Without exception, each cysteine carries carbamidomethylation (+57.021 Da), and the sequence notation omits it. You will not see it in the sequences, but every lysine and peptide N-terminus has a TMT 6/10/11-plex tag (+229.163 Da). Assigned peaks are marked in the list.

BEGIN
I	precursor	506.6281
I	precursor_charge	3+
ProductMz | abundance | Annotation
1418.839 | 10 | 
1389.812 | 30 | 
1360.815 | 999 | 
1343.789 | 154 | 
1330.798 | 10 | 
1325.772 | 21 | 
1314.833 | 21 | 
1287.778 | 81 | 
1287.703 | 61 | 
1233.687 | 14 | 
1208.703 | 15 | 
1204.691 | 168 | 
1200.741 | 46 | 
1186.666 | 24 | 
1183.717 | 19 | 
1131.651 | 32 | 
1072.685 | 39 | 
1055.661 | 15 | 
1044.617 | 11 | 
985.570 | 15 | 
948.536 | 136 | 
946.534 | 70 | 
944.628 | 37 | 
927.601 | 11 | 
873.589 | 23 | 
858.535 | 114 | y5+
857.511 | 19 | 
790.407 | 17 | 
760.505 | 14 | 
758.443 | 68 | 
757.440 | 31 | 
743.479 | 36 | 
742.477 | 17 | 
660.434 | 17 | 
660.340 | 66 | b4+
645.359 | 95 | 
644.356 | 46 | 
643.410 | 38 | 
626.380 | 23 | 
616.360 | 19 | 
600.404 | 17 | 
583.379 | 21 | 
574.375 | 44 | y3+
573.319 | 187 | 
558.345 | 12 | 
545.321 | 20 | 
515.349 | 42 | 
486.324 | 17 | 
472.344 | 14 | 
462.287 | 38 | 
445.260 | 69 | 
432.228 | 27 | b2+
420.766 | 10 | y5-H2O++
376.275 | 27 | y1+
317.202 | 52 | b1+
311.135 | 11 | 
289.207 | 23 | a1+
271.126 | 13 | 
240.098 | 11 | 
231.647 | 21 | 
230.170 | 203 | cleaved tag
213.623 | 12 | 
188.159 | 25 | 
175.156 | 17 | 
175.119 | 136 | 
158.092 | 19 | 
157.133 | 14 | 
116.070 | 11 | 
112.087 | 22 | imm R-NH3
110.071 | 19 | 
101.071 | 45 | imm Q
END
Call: SDLDQRPTK [90%]
PTMs: only the fixed ones
Elemental formula: C59[13C]8H114N16[15N]2O21
Error: +0.6 ppm
Share of listed intensity explained: 16%
Bond coverage: 5 of 8
Source protein: 3'-5' exoribonuclease HELZ2 (HELZ2, Q9BYK8)
Residues: 2817-2825
Species: Homo sapiens
Measured neutral mass: 1516.862 Da

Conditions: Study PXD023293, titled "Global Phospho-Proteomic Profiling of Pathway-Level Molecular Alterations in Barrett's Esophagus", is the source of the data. The specimen is from Homo sapiens. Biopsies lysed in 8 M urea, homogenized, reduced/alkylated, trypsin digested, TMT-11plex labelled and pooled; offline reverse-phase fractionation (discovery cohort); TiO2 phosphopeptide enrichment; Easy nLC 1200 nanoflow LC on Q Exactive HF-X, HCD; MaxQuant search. The enzyme used for digestion was trypsin. Spectra from Q Exactive HF-X. Fragment m/z values are singly charged equivalents where a charge could be assigned, and as recorded otherwise.